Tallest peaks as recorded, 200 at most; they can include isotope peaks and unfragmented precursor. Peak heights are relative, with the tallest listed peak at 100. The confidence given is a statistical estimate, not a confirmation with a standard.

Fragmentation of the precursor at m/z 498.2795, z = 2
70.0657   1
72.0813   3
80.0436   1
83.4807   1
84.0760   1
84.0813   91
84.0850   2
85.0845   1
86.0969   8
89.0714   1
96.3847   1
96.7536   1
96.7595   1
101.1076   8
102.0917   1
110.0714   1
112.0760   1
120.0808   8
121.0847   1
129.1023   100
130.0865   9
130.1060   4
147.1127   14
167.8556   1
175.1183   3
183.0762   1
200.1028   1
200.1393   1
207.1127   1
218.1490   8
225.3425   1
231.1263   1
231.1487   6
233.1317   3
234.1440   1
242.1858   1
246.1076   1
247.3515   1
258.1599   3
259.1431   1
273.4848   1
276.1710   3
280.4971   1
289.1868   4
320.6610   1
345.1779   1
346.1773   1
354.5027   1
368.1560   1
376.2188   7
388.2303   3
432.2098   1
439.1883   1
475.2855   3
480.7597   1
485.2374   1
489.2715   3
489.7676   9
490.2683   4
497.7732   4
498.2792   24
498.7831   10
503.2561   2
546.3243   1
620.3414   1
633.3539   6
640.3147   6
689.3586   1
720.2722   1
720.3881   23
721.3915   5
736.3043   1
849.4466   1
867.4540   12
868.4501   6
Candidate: KFSSAVSAAK, probability 0.99
Modified residues: none
Molecular formula: C44H74N12O14
Precursor error: -0.3 ppm
Matched intensity: 86%
Backbone bonds with an ion: 9 of 9
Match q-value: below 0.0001
Protein: Malate dehydrogenase (TRIADDRAFT_63987, B3S0L5)
Observed mass: 994.544 Da
Order taken from the database: none
Fragment ions: 147.1127 is y1; 218.1490 is y2; 289.1868 is y3; 376.2188 is y4; 475.2855 is y5; 546.3243 is y6; 633.3539 is y7; 720.3881 is y8; 867.4540 is y9; 276.1710 is b2; 620.3414 is b6; 849.4466 is b9; 129.1023 is y1-H2O; 130.0865 is y1-NH3; 200.1393 is y2-H2O; 258.1599 is b2-H2O; 259.1431 is b2-NH3; 503.2561 is b5-H2O; 689.3586 is b7-H2O; 101.1076 is a1; 489.2715 is precursor-H2O 2+; 489.7676 is precursor-NH3 2+; 498.2792 is precursor 2+; 246.1076 is int(SSA); 345.1779 is int(SSAV); 72.0813 is immonium V; 84.0813 is immonium K-NH3; 120.0808 is immonium F; 85.0845 is immonium K-NH3 iso1; 121.0847 is immonium F iso1; 130.1060 is y1-H2O iso1; 490.2683 is precursor-NH3 2+ iso1; 498.7831 is precursor 2+ iso1; 721.3915 is y8 iso1; 868.4501 is y9 iso1

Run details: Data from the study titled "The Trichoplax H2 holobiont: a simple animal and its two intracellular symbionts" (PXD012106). The sample analysed here came from Trichoplax sp. H2. Experimental condition: material: whole animals. Protease used: trypsin. Acquired on Q Exactive with HCD.